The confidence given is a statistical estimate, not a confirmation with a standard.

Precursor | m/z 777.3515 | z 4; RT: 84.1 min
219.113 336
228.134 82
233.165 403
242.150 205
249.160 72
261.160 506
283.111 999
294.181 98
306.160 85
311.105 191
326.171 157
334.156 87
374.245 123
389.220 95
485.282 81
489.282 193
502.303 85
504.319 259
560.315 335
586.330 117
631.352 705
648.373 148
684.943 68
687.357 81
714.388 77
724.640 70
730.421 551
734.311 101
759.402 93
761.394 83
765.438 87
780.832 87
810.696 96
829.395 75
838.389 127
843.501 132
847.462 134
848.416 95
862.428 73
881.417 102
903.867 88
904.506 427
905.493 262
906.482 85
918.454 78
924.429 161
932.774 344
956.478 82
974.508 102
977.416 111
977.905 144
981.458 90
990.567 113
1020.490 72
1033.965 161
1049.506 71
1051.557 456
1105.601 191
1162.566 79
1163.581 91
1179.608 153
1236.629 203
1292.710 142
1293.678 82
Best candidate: M(ox)YPIDFEKDDDSNFHMDFIVAASNLR
Reliability: 90%
Competing matches: nothing close
Modified residues: oxidation on M1; Elemental formula: C137H200N34O45S2; Monoisotopic mass: 3105.3848 Da; Precursor mass error: -2.5 ppm; Intensity explained: 40%; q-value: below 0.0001; Source protein: Ubiquitin-like modifier-activating enzyme 1 (UBA1, P22314); Location: 844-869; Protein's organism: Homo sapiens
Fragment assignments: int VAA (242.150); a2 (283.111); b2 (311.105); int PID (326.171); y4 (489.282); y5 (560.315); y6 (631.352); y12++ (687.357); y7 (730.421); y8 (843.501); y24+++ (932.774); y9 (990.567); y18++ (1033.965); y10 (1105.601); y11 (1236.629)

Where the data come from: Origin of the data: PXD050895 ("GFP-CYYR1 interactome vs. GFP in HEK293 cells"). The sample was prepared from Homo sapiens. Recorded for this sample: strain: HEK293; material: cell lysate; extract: GFP-Trap affinity pull-down. Enzymatic digestion was performed using trypsin. Setup: Q Exactive HF-X, HCD.